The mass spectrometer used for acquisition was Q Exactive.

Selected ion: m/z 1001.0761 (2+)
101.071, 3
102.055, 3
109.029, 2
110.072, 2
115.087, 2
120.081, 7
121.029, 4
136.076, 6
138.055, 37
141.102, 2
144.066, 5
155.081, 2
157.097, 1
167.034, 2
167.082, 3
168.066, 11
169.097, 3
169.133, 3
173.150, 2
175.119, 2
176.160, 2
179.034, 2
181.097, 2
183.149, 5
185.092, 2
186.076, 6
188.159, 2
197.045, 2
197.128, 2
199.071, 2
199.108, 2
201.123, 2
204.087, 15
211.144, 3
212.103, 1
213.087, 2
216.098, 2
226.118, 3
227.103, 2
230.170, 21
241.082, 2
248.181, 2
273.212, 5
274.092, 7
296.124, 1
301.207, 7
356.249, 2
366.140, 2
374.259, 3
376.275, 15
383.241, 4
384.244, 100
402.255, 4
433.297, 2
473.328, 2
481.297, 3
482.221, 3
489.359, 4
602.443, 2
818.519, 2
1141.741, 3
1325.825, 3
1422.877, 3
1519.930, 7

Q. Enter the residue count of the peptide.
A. Residue count: 14.

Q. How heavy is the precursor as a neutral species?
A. In daltons, 2000.138, from (m/z − 1.00728) × 2.

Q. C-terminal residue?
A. It is lysine (K).

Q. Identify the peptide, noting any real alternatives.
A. [+229.1629]-AT[+79.9663]PPPSPLLSELLK[+229.1629] (0.99)

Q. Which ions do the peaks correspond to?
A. 376.275 = y1, 489.359 = y2, 602.443 = y3, 818.519 = y5, 1141.741 = y8, 1325.825 = y10, 1422.877 = y11, 1519.930 = y12, 301.207 = b1, 482.221 = b2, 384.244 = b2-98, 481.297 = b3-98, 273.212 = a1, 157.097 = int(PS-28), 167.082 = int(PS-18), 183.149 = int(PL-28), 185.092 = int(PS), 201.123 = int(LS), 211.144 = int(PL), 102.055 = immonium E, 230.170 = cleaved tag

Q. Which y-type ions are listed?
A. y1, y2, y3, y5, y8, y10, y11 and y12.

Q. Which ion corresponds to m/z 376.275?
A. That's y1 at m/z 376.275, in other words the last residue (K), charge 1+.

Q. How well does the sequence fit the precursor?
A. Calculation gives m/z 1001.0755, hence an error of +0.6 ppm.

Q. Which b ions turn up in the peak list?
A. b1 and b2.